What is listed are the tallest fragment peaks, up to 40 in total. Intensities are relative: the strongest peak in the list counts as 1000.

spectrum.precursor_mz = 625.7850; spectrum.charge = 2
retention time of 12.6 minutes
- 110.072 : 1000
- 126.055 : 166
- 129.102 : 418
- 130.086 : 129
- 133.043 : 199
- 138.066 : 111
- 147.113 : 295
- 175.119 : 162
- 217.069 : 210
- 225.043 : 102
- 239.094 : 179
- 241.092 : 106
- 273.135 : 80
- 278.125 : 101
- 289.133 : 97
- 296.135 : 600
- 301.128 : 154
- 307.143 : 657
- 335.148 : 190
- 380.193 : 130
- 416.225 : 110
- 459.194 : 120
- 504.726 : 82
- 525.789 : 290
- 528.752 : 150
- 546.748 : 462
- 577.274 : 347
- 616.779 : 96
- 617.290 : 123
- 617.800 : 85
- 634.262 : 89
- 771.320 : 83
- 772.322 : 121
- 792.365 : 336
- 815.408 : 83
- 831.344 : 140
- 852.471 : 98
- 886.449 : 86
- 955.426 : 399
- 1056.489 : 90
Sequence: TGHYSNNGIC(cam)K (prob. 0.99)
Elemental formula: C51H79N17O18S
Theoretical neutral mass: 1249.5510 Da
Precursor error: +3.6 ppm
Backbone bonds with an ion: 6 of 10
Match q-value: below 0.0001
Order taken from the database: T1-G2, S5-G8
Interpreted peaks: 147.113 = y1 +K, 307.143 = y2 +C(cam), 792.365 = y7, 955.426 = y8 +Y, 546.748 = y9 2+ +H, 296.135 = b3 +TGH, 459.194 = b4 +Y, 831.344 = b8, 129.102 = y1-H2O, 130.086 = y1-NH3, 289.133 = y2-H2O, 278.125 = b3-H2O, 616.779 = precursor-H2O 2+, 273.135 = HY-CO internal, 301.128 = HY internal, 110.072 = imm H, 133.043 = imm C(cam)

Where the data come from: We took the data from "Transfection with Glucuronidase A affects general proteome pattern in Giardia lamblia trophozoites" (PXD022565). Origin (species): Giardia duodenalis assemblage B. Sample conditions: strain: WBC6; material: trophozoites; genotype: wild type (untransfected); medium: modified TYI-S-33. Protein cleavage by trypsin. Mass spectrometer: Q Exactive HF. Fragmentation method: HCD.